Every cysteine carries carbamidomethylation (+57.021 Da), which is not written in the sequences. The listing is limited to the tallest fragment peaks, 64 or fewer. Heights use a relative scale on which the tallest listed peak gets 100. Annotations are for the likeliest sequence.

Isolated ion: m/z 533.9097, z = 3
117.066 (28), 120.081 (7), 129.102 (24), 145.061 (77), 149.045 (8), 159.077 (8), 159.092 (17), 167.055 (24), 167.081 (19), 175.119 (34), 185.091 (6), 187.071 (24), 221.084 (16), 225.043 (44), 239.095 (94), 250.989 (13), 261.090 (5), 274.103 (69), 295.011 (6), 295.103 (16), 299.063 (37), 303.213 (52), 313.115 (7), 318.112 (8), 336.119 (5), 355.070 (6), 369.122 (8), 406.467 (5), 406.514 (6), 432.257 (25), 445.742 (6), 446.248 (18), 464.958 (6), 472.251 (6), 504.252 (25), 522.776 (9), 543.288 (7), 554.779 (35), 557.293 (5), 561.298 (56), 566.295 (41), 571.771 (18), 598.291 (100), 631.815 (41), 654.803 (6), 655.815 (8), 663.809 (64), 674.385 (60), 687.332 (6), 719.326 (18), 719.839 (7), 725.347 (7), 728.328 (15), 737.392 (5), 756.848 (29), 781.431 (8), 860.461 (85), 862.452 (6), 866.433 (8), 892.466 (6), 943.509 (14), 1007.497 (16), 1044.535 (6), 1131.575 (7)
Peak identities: y9^2 at 598.291, y6 at 860.461, b2 at 145.061, b3 at 274.103, y10^2 at 663.809, y5 at 674.385, y4 at 561.298, y2 at 303.213, y10-64^2 at 631.815, y9-64^2 at 566.295, y8^2 at 554.779, y1 at 175.119, y12^2 at 756.848, a2 at 117.066, y7^2 at 504.252, y3 at 432.257, int GE at 187.071, y11-18^2 at 719.326, immonium W at 159.092, y7 at 1007.497, y11^2 at 728.328, y8-64^2 at 522.776, int GEM at 318.112, int GE-28 at 159.077, y4-18 at 543.288, y9-64 at 1131.575, y7-64^2 at 472.251, y10-18^2 at 654.803, int EM at 261.090
Ranked matches: {"SGEMSTM(ox)WLEEKR": "99%"}
Chemical formula: C66H106N18O24S2
Monoisotopic mass: 1598.7069 Da
Precursor error: +0.2 ppm
Intensity explained: 67%
Bond coverage: 12 of 12
Protein: Zinc finger protein 18 (ZNF18, P17022)
Organism: Homo sapiens
Precursor neutral mass: 1598.707 Da
Residues whose order the peaks leave open: none

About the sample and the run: The sample was prepared from Homo sapiens. Note that fragmentation was by HCD.